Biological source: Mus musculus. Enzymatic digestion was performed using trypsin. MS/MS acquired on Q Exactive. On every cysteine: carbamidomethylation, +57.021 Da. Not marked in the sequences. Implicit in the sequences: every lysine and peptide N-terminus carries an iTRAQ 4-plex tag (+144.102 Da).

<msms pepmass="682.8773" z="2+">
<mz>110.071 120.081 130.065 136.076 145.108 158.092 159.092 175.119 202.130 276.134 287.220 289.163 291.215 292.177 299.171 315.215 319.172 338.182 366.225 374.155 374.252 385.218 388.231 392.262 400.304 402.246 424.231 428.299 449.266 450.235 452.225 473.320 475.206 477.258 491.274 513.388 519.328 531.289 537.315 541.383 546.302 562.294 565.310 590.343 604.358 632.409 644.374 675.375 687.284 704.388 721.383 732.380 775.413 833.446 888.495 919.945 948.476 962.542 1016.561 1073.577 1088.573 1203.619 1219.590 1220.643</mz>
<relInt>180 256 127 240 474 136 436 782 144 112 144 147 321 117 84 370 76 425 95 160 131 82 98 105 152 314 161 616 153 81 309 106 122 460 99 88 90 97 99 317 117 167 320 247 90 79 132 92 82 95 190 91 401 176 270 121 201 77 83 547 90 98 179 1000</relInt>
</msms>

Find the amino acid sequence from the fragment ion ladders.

Charge 2+ and m/z 682.8773 put the neutral mass of the precursor at 1363.740 Da.

For the y series, read from the C-terminus and start from water plus a proton (19.018):
y1 175.119: +156.101 = R
y3 402.246: +227.127 = a gap consistent with A + R, or L/I + N, or Q + V
y4 531.289: +129.043 = E
y5 644.374: +113.085 = L/I
y6 775.413: +131.039 = M
y7 888.495: +113.082 = L/I
y8 1016.561: +128.066 = Q
y9 1073.577: +57.016 = G
Mass difference, last y ion to MH+: 291.17 = F with the terminal +144.10

b-ion series, N-terminus onward, starting at 1.007 (a proton):
b1 292.177: +291.170 = F with the terminal +144.10
b3 477.258: +185.081 = a gap consistent with A + N, or G + Q
b4 590.343: +113.085 = L/I
b5 721.383: +131.040 = M

So far the sequence reads FGQLMLE[227.127]R, with masses in place of the unread parts. I and L are not distinguished.

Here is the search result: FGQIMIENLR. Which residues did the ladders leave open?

NL weighs 227.127, for the gap of 227.127.
Calculated mass 1363.740 Da; observed 1363.740 Da.

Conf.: very high
Peak labels:
- 120.081: imm. F
- 145.108: tag ion
- 158.092: y1-NH3
- 175.119: y1
- 292.177: b1
- 299.171: GQI internal
- 385.218: y3-NH3
- 402.246: y3
- 449.266: a3
- 477.258: b3
- 531.289: y4
- 590.343: b4
- 644.374: y5
- 721.383: b5
- 775.413: y6
- 888.495: y7
- 1016.561: y8
- 1073.577: y9